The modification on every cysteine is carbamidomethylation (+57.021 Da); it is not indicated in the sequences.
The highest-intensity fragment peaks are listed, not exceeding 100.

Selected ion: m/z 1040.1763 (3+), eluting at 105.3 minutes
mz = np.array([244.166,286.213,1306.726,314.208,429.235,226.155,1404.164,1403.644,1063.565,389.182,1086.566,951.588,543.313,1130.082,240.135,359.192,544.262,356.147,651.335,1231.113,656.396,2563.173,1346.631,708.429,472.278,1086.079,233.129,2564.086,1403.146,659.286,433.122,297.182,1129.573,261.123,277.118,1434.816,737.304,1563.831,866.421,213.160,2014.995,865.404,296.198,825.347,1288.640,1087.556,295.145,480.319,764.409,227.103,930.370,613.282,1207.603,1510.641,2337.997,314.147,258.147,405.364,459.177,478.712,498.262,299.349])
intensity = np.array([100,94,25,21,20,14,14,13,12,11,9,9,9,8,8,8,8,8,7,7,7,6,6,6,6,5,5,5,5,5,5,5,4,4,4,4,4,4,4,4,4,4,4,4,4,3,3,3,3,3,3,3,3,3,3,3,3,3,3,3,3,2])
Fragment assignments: 244.166 = y2+ +PK, 359.192 = y3+ +D, 472.278 = y4+ +L, 543.313 = y5+ +A, 656.396 = y6+ +L, 951.588 = y9+ +PVV, 1306.726 = y12+ +PEE, 1434.816 = y13+ +K, 1086.079 = y19++, 1129.573 = y20++ +S, 1403.146 = y25++, 314.208 = b2+ +K[Lactyl]L, 429.235 = b3+ +D, 544.262 = b4+ +D, 659.286 = b5+ +D, 226.155 = y2-H2O+, 296.198 = b2-H2O+, 297.182 = b2-NH3+, 930.370 = b8-H2O+, 286.213 = a2+, 213.160 = VL internal, 227.103 = PE internal, 240.135 = EK-H2O internal, 258.147 = EK internal, 277.118 = FE internal, 295.145 = FF internal, 356.147 = PEE internal, 433.122 = DDDS internal, 480.319 = PVVLA internal, 651.335 = PEEPVV internal, 1130.082 = y20++ isotope, 1403.644 = y25++ isotope
Proposed peptide: K[Lactyl]LDDDSDSPSFFEEKPEEPVVLALDPK (0.90)
Explained intensity: 74% | Cleavages seen: 14 of 26 | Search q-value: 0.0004 | Taxon: Homo sapiens | Stretches of unproven order: K1-L2, S6-D7, P9-E14, P16-E18, P19-V21, P26-K27

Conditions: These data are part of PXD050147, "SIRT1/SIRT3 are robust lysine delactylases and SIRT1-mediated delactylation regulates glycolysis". Material from Homo sapiens was analysed. The proteins underwent trypsin digestion. The mass spectrometer used was Q Exactive HF, with HCD as the fragmentation method.